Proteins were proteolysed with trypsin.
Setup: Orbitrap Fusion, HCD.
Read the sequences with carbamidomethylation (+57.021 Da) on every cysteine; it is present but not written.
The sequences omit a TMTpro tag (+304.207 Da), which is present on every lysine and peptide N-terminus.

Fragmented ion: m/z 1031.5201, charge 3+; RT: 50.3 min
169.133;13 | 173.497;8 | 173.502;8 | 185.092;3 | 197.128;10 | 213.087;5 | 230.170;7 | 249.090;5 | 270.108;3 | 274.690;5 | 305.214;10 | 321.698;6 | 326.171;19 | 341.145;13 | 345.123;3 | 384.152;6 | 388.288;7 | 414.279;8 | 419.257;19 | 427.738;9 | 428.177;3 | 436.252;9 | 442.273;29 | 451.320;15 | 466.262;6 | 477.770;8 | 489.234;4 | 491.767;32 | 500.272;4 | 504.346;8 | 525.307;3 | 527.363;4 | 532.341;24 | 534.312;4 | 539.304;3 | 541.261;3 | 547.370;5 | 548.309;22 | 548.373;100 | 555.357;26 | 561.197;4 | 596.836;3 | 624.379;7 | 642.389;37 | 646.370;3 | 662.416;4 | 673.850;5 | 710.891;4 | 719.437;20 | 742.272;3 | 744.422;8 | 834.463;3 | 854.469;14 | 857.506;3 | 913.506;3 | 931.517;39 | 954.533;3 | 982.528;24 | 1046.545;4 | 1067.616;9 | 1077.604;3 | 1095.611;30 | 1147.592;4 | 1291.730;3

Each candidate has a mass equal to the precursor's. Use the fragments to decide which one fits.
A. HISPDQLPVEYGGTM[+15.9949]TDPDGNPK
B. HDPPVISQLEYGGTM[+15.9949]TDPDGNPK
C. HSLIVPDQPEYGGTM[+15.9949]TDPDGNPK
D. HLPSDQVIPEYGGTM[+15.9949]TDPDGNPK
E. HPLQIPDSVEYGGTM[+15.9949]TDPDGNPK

A

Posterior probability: 0.99
Annotation:
548.373,y2
931.517,y6
642.389,b3
491.767,b6^2
1095.611,b7
442.273,b1
555.357,b2
982.528,b6
548.309,b7^2
719.437,y4
326.171,PVE internal
451.320,y1
854.469,b5
341.145,PDQ internal
169.133,PV-CO internal
305.214,intact tag
197.128,PV internal
427.738,b5^2
1067.616,a7
414.279,a1
624.379,b3-H2O
466.262,y6^2
321.698,b3^2
384.152,PDGN internal
274.690,y2^2
249.090,TM[+15.9949] internal
213.087,PD internal
1046.545,y7
527.363,a2
662.416,y3
710.891,b10^2
489.234,PVEY internal
1147.592,y8
596.836,b8^2
834.463,y5
539.304,b7-H2O^2
954.533,a6
913.506,y6-H2O
185.092,SP internal
646.370,b9^2
1291.730,b9
428.177,SPDQ internal
270.108,PDG internal
1077.604,b7-H2O